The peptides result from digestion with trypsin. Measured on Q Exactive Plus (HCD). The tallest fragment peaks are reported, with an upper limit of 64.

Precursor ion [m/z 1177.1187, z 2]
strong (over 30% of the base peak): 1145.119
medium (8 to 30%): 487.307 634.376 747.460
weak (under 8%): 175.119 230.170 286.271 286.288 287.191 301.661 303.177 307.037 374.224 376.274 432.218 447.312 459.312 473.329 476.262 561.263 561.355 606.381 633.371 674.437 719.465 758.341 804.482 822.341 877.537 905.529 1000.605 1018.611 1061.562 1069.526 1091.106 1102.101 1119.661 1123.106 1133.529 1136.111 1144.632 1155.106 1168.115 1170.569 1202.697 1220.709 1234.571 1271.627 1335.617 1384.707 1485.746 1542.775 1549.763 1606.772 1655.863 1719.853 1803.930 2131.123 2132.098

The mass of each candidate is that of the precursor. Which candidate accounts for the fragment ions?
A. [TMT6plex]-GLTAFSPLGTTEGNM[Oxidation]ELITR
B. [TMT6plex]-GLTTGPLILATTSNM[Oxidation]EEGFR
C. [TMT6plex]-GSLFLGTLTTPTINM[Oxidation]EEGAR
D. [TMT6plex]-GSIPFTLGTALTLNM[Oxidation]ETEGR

Result: C, [TMT6plex]-GSLFLGTLTTPTINM[Oxidation]EEGAR.

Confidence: secure, 99%
Matched peaks: y1 175.119 | tag ion 230.170 | b1 287.191 | y3 303.177 | b2 374.224 | y4 432.218 | a3 459.312 | b3 487.307 | y5 561.263 | a4 606.381 | b4 634.376 | a5 719.465 | b5 747.460 | y7-CH4SO 758.341 | b6 804.482 | y7 822.341 | a7 877.537 | b7 905.529 | b8-H2O 1000.605 | b8 1018.611 | y10-CH4SO 1069.526 | b9 1119.661 | y10 1133.529 | p-CH4SO^2 1145.119 | p-H2O^2 1168.115 | y11-CH4SO 1170.569 | b10-H2O 1202.697 | b10 1220.709 | y11 1234.571 | y12-CH4SO 1271.627 | y12 1335.617 | y13-CH4SO 1384.707 | y14-CH4SO 1485.746 | y15-CH4SO 1542.775 | y14 1549.763 | y15 1606.772 | y16-CH4SO 1655.863 | y16 1719.853